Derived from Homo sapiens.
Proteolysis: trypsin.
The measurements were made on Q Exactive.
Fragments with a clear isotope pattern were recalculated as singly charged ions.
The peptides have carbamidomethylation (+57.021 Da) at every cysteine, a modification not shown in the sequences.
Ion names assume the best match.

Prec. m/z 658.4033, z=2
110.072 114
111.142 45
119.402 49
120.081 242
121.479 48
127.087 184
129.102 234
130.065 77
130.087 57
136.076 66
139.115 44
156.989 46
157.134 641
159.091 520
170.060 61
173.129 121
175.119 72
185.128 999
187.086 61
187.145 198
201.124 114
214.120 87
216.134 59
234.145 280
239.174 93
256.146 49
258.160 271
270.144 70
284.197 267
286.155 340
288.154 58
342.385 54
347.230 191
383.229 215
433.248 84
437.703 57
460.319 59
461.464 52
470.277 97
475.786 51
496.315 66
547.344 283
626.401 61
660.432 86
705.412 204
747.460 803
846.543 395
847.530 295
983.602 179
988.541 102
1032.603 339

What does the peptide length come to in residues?
Peptide length = 12 residues.

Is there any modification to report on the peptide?
Modifications to report: none.

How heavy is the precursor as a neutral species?
From (m/z − 1.00728) × 2 we get 1314.792 Da.

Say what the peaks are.
y2 at 234.145; y3 at 347.230; y4 at 460.319; y5 at 547.344; y6 at 660.432; y7 at 747.460; y9 at 1032.603; b2 at 185.128; b3 at 284.197; b4 at 470.277; y1-H2O at 129.102; y1-NH3 at 130.087; y2-H2O at 216.134; a2 at 157.134; internal-SL-CO at 173.129; internal-SL at 201.124; internal-VW-CO at 258.160; internal-SLS-H2O at 270.144; internal-VW at 286.155; internal-SLS at 288.154; Imm-W at 159.091

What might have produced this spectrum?
ALVWVSLSLLSK, probability 99%

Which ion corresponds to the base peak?
The ion b2 gives the peak at m/z 185.128; it corresponds to the first 2 residues (AL), charge 1+.

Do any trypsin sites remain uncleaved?
None.

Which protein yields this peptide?
Ribonucleases P/MRP protein subunit POP1 (POP1, Q99575), residues 855 to 866.